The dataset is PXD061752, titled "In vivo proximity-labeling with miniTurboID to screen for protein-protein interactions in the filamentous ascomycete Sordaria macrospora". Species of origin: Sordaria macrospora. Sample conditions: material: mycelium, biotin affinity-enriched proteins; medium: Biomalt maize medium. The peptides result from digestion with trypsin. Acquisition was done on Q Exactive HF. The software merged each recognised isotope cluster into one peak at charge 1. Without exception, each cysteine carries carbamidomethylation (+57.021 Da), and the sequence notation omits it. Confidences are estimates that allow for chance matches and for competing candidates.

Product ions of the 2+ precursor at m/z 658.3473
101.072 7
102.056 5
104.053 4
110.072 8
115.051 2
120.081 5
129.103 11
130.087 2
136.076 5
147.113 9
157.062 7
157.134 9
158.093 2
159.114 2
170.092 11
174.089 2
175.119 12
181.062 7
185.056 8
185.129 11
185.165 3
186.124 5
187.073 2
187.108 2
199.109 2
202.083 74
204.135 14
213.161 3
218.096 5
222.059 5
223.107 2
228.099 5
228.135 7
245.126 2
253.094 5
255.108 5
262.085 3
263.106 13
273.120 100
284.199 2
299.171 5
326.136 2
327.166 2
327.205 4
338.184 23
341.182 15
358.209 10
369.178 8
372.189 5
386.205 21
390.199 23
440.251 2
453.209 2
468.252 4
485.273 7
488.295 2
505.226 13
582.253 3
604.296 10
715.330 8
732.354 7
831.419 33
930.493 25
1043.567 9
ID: SNALVVQVDGEGK
P(correct): 0.99
Mods: none
Calculated mass: 1314.6779 Da
Backbone bonds with an ion: 10 of 12
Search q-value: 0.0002
From protein: Pre-mRNA-processing protein 45 (SMACR_02645, A0A8S9A020)
Location: 92-104
Measured neutral mass: 1314.680 Da
Order not fixed by the main ion series: S1-N2, G10-E11
Matched peaks:
- immonium Q, 101.072
- immonium E, 102.056
- y1-18, 129.103
- y1-17, 130.087
- y1, 147.113
- int(AL-28), 157.134
- a2, 174.089
- b2-17, 185.056
- int(AL), 185.129
- int(LV-28), 185.165
- y2-18, 186.124
- int(GE), 187.073
- y2-17, 187.108
- b2, 202.083
- y2, 204.135
- int(LV), 213.161
- int(VQ), 228.135
- a3, 245.126
- b3-18, 255.108
- b3, 273.120
- int(ALV), 284.199
- int(NAL), 299.171
- int(VVQ), 327.205
- a4, 358.209
- b4-17, 369.178
- y4-18, 372.189
- b4, 386.205
- y4, 390.199
- b5, 485.273
- y5, 505.226
- y6, 604.296
- y7-17, 715.330
- y7, 732.354
- y8, 831.419
- y9, 930.493
- y10, 1043.567